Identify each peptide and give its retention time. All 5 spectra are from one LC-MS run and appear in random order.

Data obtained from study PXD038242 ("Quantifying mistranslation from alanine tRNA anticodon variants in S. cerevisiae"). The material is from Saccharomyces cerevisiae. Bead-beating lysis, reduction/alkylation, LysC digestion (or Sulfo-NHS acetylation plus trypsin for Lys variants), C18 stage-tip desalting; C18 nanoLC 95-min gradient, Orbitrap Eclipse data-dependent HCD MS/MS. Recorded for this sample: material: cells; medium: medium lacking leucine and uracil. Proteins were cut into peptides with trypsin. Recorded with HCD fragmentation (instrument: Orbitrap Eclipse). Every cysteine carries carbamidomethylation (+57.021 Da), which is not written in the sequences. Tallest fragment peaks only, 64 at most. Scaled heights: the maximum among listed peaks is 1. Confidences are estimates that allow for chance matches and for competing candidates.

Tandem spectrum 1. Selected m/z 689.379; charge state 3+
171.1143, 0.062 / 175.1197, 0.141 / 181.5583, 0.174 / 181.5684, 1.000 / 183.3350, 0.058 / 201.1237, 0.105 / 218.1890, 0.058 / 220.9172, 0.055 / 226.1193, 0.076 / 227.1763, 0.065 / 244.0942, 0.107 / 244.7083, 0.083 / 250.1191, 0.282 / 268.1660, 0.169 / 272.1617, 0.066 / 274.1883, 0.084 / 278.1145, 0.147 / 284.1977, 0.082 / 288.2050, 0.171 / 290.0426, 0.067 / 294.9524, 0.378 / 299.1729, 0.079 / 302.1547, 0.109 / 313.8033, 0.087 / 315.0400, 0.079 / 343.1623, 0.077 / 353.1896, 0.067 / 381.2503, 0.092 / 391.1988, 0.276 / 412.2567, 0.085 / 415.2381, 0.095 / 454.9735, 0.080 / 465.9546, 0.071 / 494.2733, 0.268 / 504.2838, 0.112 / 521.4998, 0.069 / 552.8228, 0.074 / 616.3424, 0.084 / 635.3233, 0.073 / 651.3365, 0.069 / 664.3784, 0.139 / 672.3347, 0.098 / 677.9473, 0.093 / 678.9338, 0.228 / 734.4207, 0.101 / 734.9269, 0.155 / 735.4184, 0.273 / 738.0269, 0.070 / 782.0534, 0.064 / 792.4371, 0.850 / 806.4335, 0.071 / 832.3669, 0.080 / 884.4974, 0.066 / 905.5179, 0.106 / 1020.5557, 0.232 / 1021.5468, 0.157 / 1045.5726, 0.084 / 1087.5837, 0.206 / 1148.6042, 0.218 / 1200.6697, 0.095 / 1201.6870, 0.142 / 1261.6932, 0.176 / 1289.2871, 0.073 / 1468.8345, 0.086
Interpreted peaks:
  175.12 y1 +R
  274.19 y2 +V
  494.27 y4 +YG
  664.38 y5 +K(ac)
  735.42 y6 +A
  792.44 y7 +G
  905.52 y8 +I
  1020.56 y9 +D
  1148.60 y10 +Q
  1261.69 y11 +L
  278.11 b2 +NY
  391.20 b3 +L
  504.28 b4 +I
  635.32 b5 +M
  250.12 a2
  299.17 GAK(ac) internal
  412.26 K(ac)LQ internal
  415.24 IMK(ac) internal
Likeliest peptide: NYLIMK(ac)LQDIGAK(ac)YGVR, 0.90
RT: 98.1 min

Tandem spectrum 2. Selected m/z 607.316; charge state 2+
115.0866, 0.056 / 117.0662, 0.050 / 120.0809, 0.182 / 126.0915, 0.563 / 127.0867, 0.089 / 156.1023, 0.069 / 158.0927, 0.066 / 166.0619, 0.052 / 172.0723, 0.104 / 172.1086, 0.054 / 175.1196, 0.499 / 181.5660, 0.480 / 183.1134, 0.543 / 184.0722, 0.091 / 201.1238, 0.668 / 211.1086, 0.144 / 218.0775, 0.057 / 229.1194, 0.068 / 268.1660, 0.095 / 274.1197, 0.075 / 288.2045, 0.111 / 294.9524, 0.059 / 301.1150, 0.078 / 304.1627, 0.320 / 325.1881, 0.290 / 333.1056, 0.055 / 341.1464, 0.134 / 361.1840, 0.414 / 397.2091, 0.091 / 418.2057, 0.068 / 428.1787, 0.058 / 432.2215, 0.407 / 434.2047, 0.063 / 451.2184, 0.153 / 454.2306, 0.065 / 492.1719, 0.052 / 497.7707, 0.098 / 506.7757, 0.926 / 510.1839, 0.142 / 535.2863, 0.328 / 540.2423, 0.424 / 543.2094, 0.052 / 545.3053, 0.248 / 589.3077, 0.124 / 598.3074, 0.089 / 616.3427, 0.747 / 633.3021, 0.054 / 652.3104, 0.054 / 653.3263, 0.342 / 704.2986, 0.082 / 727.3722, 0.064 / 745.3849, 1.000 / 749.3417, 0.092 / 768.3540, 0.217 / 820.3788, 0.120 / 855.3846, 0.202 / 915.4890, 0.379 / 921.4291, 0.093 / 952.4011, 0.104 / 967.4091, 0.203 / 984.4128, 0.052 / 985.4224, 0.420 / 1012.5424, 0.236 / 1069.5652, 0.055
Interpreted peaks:
  175.12 y1 +R
  304.16 y2 +E
  432.22 y3 +Q
  545.31 y4 +I
  616.34 y5 +A
  745.38 y6 +E
  915.49 y7 +K(ac)
  1012.54 y8 +P
  506.78 y8^2
  1069.57 y9 +G
  535.29 y9^2
  158.09 y1-NH3
  727.37 y6-H2O
  497.77 y8-H2O^2
  184.07 b3-H2O
  117.07 a2
  598.31 prec-H2O^2
  268.17 PK(ac) internal
  325.19 GPK(ac) internal
  397.21 PK(ac)E internal
  454.23 GPK(ac)E internal
  126.09 immonium K(ac)-NH3
Likeliest peptide: GSGPK(ac)EAIQER, 0.99
RT: 23.9 min

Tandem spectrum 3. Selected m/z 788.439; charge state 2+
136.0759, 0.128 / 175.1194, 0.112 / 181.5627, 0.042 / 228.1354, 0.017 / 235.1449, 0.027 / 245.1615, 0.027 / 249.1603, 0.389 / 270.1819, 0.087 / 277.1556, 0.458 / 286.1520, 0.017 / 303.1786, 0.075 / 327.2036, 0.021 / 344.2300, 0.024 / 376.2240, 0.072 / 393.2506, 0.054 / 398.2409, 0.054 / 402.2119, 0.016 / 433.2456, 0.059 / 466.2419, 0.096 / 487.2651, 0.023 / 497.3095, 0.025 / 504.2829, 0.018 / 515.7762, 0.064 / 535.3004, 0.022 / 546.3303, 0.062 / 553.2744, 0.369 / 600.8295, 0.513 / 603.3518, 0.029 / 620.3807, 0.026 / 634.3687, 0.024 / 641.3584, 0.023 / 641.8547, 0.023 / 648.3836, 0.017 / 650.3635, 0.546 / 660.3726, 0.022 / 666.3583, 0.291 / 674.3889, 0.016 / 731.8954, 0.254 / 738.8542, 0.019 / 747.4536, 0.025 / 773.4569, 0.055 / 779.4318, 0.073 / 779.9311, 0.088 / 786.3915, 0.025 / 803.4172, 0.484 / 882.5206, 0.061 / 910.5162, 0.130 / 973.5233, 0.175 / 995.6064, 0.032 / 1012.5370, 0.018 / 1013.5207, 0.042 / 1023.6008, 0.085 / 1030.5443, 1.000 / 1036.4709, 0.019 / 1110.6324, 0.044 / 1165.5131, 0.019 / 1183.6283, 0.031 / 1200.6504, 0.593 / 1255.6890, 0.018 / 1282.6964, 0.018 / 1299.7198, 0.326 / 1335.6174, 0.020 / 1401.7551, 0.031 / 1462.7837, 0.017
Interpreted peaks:
  175.12 y1 +R
  303.18 y2 +Q
  466.24 y3 +Y
  553.27 y4 +S
  666.36 y5 +L
  803.42 y6 +H
  402.21 y6^2
  973.52 y7 +K(ac)
  487.27 y7^2
  1030.54 y8 +G
  515.78 y8^2
  1200.65 y9 +K(ac)
  600.83 y9^2
  1299.72 y10 +V
  650.36 y10^2
  1462.78 y11 +Y
  731.90 y11^2
  277.16 b2 +LY
  376.22 b3 +V
  546.33 b4 +K(ac)
  603.35 b5 +G
  773.46 b6 +K(ac)
  910.52 b7 +H
  1023.60 b8 +L
  1110.63 b9 +S
  1401.76 b11 +YQ
  286.15 y2-NH3
  786.39 y6-NH3
  1012.54 y8-H2O
  1013.52 y8-NH3
  1183.63 y9-NH3
  1282.70 y10-NH3
  641.36 y10-H2O^2
  641.85 y10-NH3^2
  1255.69 b10-H2O
  249.16 a2
  882.52 a7
  995.61 a8
  779.43 prec-H2O^2
  779.93 prec-NH3^2
  228.14 K(ac)G internal
  270.18 VK(ac) internal
  327.20 VK(ac)G internal
  398.24 K(ac)GK(ac) internal
  433.25 YVK(ac) internal
  497.31 VK(ac)GK(ac) internal
  535.30 K(ac)GK(ac)H internal
  136.08 immonium Y
Likeliest peptide: LYVK(ac)GK(ac)HLSYQR, 0.90
RT: 39.7 min

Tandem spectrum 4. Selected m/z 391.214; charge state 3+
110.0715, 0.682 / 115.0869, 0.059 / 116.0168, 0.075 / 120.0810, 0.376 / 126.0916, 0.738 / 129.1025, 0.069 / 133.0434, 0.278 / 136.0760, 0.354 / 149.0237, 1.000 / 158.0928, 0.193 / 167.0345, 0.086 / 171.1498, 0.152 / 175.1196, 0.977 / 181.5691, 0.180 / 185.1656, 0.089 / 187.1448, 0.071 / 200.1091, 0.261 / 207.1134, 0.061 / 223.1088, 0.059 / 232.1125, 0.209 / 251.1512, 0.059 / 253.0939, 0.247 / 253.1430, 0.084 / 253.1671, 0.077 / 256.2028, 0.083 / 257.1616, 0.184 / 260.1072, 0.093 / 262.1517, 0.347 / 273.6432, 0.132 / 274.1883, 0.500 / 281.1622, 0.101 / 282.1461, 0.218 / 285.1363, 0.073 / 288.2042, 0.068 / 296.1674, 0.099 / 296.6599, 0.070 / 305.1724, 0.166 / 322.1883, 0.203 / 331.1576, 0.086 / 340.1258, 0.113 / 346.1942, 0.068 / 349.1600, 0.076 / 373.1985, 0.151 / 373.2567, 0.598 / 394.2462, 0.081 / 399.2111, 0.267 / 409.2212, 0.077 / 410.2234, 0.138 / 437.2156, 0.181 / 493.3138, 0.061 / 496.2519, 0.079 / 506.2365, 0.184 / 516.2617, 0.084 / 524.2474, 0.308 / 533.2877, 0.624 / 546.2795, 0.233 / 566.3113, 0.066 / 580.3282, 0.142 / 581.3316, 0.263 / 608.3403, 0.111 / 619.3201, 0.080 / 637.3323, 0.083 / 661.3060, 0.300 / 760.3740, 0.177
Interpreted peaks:
  175.12 y1 +R
  262.15 y2 +S
  399.21 y3 +H
  200.11 y3^2
  546.28 y4 +F
  273.64 y4^2
  661.31 y5 +D
  331.16 y5^2
  760.37 y6 +V
  158.09 y1-NH3
  281.16 b2-H2O
  282.15 b2-NH3
  394.25 b3-H2O
  493.31 b4-H2O
  608.34 b5-H2O
  110.07 immonium H
  120.08 immonium F
  126.09 immonium K(ac)-NH3
Likeliest peptide: QK(ac)IVDFHSR, 0.99
RT: 30.4 min

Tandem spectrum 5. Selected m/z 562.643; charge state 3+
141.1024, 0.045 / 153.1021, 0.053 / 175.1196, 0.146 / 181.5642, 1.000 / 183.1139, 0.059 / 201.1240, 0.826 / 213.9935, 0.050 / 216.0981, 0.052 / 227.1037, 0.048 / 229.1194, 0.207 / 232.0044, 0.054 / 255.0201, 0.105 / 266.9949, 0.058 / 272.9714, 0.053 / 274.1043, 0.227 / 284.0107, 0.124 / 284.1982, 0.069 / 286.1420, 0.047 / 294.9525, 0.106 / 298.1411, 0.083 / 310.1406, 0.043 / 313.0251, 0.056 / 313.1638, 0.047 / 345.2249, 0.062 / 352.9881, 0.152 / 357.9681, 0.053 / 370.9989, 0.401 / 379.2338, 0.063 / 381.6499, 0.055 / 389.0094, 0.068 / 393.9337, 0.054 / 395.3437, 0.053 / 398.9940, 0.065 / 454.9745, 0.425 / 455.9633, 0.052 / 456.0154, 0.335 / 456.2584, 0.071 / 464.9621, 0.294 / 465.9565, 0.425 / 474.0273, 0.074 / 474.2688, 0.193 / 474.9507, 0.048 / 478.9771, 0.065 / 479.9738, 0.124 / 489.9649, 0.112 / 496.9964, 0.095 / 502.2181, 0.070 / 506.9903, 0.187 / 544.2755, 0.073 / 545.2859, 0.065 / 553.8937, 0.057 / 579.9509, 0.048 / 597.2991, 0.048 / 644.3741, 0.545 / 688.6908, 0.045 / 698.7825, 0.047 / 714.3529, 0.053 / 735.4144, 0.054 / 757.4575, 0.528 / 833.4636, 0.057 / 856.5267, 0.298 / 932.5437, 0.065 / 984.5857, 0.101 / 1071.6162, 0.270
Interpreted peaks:
  175.12 y1 +R
  345.22 y2 +K(ac)
  474.27 y3 +E
  644.37 y4 +K(ac)
  757.46 y5 +L
  379.23 y5^2
  856.53 y6 +V
  984.59 y7 +Q
  1071.62 y8 +S
  229.12 b2 +DL
  502.22 b5 +SAD
  456.26 y3-H2O
  298.14 b3-H2O
  201.12 a2
  274.10 SAD internal
Likeliest peptide: DLSADISQVLK(ac)EK(ac)R, 0.90
RT: 81.4 min